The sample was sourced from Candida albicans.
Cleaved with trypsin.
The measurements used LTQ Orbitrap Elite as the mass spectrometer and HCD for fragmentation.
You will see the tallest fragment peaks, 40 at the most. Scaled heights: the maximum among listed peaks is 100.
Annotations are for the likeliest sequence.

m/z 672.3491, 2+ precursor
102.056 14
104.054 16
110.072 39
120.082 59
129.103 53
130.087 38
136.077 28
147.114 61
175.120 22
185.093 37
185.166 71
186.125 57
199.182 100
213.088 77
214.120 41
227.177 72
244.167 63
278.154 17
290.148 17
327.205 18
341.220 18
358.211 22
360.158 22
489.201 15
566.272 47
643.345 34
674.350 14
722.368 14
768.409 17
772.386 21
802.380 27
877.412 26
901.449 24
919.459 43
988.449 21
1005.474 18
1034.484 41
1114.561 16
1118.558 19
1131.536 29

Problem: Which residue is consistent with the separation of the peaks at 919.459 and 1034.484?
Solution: The separation is 115.025, consistent with aspartate (D) at residue mass 115.027.

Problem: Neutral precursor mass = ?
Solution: 1342.684 Da, where the mass equals 2 times (m/z − 1.00728).

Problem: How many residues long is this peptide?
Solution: Its length is 12 residues.

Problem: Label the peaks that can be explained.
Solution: [(147.114, "y1"), (244.167, "y2"), (358.211, "y3"), (643.345, "y6"), (772.386, "y7"), (919.459, "y8"), (1034.484, "y9"), (1131.536, "y10"), (566.272, "y10(2+)"), (129.103, "y1-18"), (130.087, "y1-17"), (901.449, "y8-18"), (185.166, "a2"), (360.158, "internal PDF"), (489.201, "internal PDFE"), (102.056, "imm E"), (120.082, "imm F")]

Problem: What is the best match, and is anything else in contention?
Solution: LVPDFEGEVNPK
Estimated confidence: 99%

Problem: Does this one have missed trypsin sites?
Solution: No, none.

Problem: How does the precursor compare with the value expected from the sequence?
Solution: The error is +5.0 ppm relative to the theoretical m/z of 672.3457.

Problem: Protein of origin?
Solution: Succinate dehydrogenase assembly factor 4, mitochondrial (SDH8, A0A1D8PGP5), residues 100 to 111.